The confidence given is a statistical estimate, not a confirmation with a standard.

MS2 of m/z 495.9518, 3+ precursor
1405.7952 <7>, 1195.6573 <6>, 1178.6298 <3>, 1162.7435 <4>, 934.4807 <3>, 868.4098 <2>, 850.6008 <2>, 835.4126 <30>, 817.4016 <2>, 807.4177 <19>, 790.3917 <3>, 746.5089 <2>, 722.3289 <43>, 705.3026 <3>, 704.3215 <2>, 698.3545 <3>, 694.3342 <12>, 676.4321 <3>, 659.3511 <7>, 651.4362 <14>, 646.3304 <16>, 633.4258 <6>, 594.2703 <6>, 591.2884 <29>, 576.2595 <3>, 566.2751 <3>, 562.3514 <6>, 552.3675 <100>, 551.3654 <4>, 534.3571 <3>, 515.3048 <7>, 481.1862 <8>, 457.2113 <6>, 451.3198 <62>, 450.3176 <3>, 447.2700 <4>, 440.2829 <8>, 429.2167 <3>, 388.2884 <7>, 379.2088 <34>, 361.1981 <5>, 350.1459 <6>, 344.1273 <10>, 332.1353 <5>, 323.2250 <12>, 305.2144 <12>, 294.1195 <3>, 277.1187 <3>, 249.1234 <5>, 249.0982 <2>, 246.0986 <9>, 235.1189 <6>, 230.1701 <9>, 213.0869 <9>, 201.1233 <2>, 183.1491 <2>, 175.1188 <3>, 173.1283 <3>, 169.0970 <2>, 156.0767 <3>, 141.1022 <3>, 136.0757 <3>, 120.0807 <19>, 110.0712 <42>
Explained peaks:
451.3198	y1
552.3675	y2
651.4362	y3
379.2088	b3
591.2884	b5
722.3289	b6
835.4126	b7
934.4807	b8
534.3571	y2-H2O
633.4258	y3-H2O
746.5089	y4-H2O
361.1981	b3-H2O
704.3215	b6-H2O
705.3026	b6-NH3
817.4016	b7-H2O
694.3342	a6
807.4177	a7
173.1283	internal VT-CO
201.1233	internal VT
213.0869	internal PD
235.1189	internal HP
344.1273	internal PDM
350.1459	internal HPD
457.2113	internal PDML
481.1862	internal HPDM
110.0712	immonium H
305.2144	whole tag
Assignment: LQHPDMLVTK(+304.21)
Estimated probability: 0.99
Mods: a TMTpro tag on K10
Molecular formula: C60[13C]7H113N15[15N]2O18S
Precursor error: -0.7 ppm
Cleavages seen: 6 of 9
From protein: Band 4.1-like protein 1 (Epb41l1, Q9WTP0)
Location: 849-858
Species: Rattus norvegicus
Residues the ladder does not order: L1-H3, P4-D5

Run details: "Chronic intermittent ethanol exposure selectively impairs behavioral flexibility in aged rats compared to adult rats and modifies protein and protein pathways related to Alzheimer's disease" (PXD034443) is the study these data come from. The sample was taken from Rattus norvegicus. Sample details: material: hippocampus; time: young adult (8 weeks old at start); tmt mix: ethanol gavage and water gavage rats; fraction: 21. The peptides come from proteins digested with trypsin. Analysis was carried out on Q Exactive HF.